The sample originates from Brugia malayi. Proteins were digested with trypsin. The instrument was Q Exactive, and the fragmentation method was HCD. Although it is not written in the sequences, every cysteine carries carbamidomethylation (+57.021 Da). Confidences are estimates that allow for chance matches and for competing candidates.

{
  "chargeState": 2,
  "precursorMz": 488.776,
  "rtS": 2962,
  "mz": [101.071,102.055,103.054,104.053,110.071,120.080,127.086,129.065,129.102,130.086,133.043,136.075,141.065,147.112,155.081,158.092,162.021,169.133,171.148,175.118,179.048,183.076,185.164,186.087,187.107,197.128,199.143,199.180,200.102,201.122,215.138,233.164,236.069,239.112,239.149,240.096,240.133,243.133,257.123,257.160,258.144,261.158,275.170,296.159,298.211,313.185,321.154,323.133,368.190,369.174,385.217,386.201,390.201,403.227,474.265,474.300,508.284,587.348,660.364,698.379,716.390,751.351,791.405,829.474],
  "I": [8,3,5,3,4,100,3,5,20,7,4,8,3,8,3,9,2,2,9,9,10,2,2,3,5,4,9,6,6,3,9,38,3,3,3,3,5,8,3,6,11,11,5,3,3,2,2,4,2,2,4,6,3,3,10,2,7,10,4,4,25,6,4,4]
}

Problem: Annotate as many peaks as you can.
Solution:
y1	147.11
y2	275.17
y3	403.23
y4	474.27
y5	587.35
y6	716.39
y7	829.47
b2	261.16
b3	390.20
y1-H2O	129.10
y1-NH3	130.09
y2-H2O	257.16
y2-NH3	258.14
y3-H2O	385.22
y3-NH3	386.20
y6-H2O	698.38
a2	233.16
internal AQ	200.10
internal LE-CO	215.14
internal LE	243.13
internal QQ	257.12
internal LAQ	313.19
imm(Q)	101.07
imm(E)	102.06
imm(F)	120.08

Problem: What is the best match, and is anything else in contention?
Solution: FLELAQQK (confidence 99%)

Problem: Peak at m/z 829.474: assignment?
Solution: m/z 829.474, ion y7, the last 7 residues (LELAQQK), charge 1+.

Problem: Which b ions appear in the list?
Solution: b2 and b3.

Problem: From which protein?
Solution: Eukaryotic translation initiation factor 3 subunit A (Bm1_29045, A8PKH2), residues 94 to 101; number of other genes with the same peptide: 1.